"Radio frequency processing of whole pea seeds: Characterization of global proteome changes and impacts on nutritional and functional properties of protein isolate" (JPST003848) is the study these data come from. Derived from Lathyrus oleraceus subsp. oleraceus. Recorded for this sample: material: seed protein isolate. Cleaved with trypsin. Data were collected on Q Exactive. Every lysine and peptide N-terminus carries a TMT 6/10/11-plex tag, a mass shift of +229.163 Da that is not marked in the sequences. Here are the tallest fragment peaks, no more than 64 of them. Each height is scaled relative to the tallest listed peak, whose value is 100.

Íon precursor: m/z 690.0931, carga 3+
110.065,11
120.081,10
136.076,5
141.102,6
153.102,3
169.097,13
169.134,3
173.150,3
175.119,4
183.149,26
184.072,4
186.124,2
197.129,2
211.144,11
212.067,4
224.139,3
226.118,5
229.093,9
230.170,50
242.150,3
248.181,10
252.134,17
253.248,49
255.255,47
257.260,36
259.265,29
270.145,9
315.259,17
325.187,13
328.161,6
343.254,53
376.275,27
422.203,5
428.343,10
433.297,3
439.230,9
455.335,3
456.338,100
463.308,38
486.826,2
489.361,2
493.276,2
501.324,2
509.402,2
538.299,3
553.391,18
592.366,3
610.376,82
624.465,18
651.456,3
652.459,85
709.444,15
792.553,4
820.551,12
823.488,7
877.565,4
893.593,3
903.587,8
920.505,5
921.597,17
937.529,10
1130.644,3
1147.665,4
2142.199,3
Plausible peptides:
  LIPVPATPINNVFSK, 99%
Molecular formula: C92[13C]8H164N20[15N]2O24
Theoretical neutral mass: 2067.2498 Da
Error: +3.7 ppm
Bonds covered: 12 of 14
From protein: Calcium-transporting ATPase (KIW84_013955, A0A9D5GYH7)
Observed mass: 2067.257 Da
Stretches of unproven order: P5-A6, P8-I9
Interpreted peaks:
- b2, 456.338
- b4, 652.459
- y3, 610.376
- b1, 343.254
- tag ion, 230.170
- y2, 463.308
- y1, 376.275
- internal IP-CO, 183.149
- a4, 624.465
- b3, 553.391
- internal PAT-H2O, 252.134
- b7, 921.597
- a1, 315.259
- y4, 709.444
- internal PA, 169.097
- internal PIN, 325.187
- b6, 820.551
- internal IP, 211.144
- a2, 428.343
- y6, 937.529
- imm. F, 120.081
- internal PAT, 270.145
- internal PINN, 439.230
- internal NN, 229.093
- b7-H2O, 903.587
- y5, 823.488
- internal PA-CO, 141.102
- internal NNV, 328.161
- y6-NH3, 920.505
- a6, 792.553
- y8, 1147.665
- internal PV-CO, 169.134
- y3-H2O, 592.366
- y8-NH3, 1130.644
- internal PINNV, 538.299
- internal PV, 197.129